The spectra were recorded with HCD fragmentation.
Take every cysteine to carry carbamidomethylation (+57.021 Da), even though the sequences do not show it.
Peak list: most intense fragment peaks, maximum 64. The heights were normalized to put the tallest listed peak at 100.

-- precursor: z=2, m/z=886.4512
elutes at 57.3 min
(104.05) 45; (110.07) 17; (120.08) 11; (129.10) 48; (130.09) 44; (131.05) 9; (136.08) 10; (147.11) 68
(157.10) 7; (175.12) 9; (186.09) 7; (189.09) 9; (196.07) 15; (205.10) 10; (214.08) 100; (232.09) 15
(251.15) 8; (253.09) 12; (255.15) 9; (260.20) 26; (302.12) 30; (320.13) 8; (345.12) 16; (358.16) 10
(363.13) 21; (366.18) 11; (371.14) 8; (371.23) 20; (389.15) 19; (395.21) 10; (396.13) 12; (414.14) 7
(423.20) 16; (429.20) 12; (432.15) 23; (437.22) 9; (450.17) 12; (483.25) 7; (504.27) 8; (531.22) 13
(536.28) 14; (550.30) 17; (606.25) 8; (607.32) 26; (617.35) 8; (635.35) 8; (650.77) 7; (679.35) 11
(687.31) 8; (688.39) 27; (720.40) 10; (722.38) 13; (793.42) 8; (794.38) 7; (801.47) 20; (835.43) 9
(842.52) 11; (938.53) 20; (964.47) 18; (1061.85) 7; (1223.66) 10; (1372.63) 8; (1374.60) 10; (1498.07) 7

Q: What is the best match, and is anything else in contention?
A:
- (carb)-STMSVGIDHLALDEIK (prob. 0.99)

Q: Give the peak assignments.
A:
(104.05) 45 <imm. M>; (110.07) 17 <imm. H>; (120.08) 11 <?>; (129.10) 48 <y_1-H2O>; (130.09) 44 <y_1-NH3>; (131.05) 9 <b_1>; (136.08) 10 <?>; (147.11) 68 <y_1>
(157.10) 7 <int. VG>; (175.12) 9 <?>; (186.09) 7 <?>; (189.09) 9 <?>; (196.07) 15 <?>; (205.10) 10 <?>; (214.08) 100 <b_2-H2O>; (232.09) 15 <b_2>
(251.15) 8 <int. HL>; (253.09) 12 <int. DH>; (255.15) 9 <?>; (260.20) 26 <y_2>; (302.12) 30 <int. TMS-H2O>; (320.13) 8 <int. TMS>; (345.12) 16 <b_3-H2O>; (358.16) 10 <int. LDE>
(363.13) 21 <b_3>; (366.18) 11 <int. IDH>; (371.14) 8 <?>; (371.23) 20 <y_3-H2O>; (389.15) 19 <?>; (395.21) 10 <?>; (396.13) 12 <?>; (414.14) 7 <?>
(423.20) 16 <int. GIDH>; (429.20) 12 <int. ALDE>; (432.15) 23 <b_4-H2O>; (437.22) 9 <int. DHLA>; (450.17) 12 <b_4>; (483.25) 7 <?>; (504.27) 8 <y_4>; (531.22) 13 <b_5-H2O>
(536.28) 14 <?>; (550.30) 17 <?>; (606.25) 8 <b_6>; (607.32) 26 <?>; (617.35) 8 <y_5>; (635.35) 8 <?>; (650.77) 7 <?>; (679.35) 11 <?>
(687.31) 8 <?>; (688.39) 27 <y_6>; (720.40) 10 <?>; (722.38) 13 <?>; (793.42) 8 <?>; (794.38) 7 <?>; (801.47) 20 <y_7>; (835.43) 9 <?>
(842.52) 11 <?>; (938.53) 20 <y_8>; (964.47) 18 <?>; (1061.85) 7 <?>; (1223.66) 10 <y_11>; (1372.63) 8 <?>; (1374.60) 10 <?>; (1498.07) 7 <?>